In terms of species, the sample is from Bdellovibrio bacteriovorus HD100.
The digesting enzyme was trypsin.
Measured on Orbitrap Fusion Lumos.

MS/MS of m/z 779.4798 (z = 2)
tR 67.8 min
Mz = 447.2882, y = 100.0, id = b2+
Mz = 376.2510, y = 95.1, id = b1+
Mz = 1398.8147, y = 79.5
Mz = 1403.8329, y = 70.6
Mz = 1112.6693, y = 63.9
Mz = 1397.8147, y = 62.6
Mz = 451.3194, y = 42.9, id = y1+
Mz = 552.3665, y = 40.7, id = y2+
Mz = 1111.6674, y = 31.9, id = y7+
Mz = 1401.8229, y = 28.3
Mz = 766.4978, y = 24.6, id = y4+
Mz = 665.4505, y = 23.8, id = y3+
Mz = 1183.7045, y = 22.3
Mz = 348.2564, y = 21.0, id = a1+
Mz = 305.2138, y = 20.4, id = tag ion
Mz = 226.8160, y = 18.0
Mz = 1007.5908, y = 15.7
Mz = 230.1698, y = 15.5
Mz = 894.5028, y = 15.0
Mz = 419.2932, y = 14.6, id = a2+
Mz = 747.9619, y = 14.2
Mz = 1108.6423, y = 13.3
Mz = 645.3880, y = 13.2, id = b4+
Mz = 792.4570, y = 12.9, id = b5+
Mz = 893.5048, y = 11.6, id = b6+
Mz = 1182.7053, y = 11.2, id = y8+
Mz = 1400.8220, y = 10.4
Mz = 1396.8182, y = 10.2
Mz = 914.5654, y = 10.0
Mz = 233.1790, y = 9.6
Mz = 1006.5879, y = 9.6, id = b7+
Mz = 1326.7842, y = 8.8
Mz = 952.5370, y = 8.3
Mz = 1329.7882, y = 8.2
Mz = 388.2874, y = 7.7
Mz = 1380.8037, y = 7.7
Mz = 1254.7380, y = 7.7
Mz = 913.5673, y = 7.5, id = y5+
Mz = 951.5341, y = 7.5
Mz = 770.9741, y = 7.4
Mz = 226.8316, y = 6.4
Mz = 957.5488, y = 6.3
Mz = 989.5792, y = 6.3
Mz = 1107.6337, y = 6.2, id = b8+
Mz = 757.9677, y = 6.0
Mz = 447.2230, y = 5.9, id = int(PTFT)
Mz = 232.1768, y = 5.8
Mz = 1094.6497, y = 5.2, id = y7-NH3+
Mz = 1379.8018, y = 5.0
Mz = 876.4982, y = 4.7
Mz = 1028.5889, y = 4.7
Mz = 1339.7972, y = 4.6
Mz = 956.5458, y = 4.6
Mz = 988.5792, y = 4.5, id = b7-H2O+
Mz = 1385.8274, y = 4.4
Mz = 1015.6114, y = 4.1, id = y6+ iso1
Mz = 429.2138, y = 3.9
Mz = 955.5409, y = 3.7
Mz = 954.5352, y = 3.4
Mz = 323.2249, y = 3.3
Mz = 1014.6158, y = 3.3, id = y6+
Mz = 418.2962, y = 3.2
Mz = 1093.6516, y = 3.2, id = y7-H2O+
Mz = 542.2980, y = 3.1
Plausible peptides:
1) [TMTpro]-AAPTFTLTK[TMTpro] [99%]
Modified residues: a TMTpro tag on the N-terminus and a TMTpro tag on K9 | Chemical formula: C60[13C]14H122N12[15N]4O19 | Monoisotopic mass: 1556.9423 Da | Bond coverage: 8 of 8 | Protein: Lipoprotein (Bd1981, Q6MLM6) | Taxon: Bdellovibrio bacteriovorus | Observed mass: 1556.945 Da | Order not shown by the fragments: none